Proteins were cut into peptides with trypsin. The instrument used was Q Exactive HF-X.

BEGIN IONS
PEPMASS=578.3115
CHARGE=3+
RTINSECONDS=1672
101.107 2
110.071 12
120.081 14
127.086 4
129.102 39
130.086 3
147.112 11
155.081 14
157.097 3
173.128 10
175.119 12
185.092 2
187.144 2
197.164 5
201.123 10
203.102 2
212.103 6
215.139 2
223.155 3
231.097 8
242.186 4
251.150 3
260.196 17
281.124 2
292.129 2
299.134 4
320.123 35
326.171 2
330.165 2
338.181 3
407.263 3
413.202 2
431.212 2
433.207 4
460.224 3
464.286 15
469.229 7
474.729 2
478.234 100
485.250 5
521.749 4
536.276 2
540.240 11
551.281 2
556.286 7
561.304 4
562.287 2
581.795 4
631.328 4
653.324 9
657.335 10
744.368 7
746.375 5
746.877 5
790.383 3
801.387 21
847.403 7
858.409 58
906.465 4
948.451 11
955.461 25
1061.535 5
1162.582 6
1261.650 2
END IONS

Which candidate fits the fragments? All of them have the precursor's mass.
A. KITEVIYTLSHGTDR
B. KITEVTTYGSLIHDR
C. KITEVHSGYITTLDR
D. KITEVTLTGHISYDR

Candidate D. In terms of matched b and y ions, the counts are 7 for A, 8 for B, 7 for C and 14 for D.

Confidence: 0.99
Peak identities: y1 = 175.119 | imm. H = 110.071 | y8 = 948.451 | y4 = 540.240 | y5 = 653.324 | y7 = 847.403 | y10 = 1162.582 | y13^2+ isotope = 746.877 | y9 = 1061.535 | y13^2+ = 746.375 | b2 = 242.186 | y11^2+ = 631.328 | y10^2+ = 581.795 | y6 = 790.383 | y8^2+ = 474.729 | a1 = 101.107 | y11 = 1261.650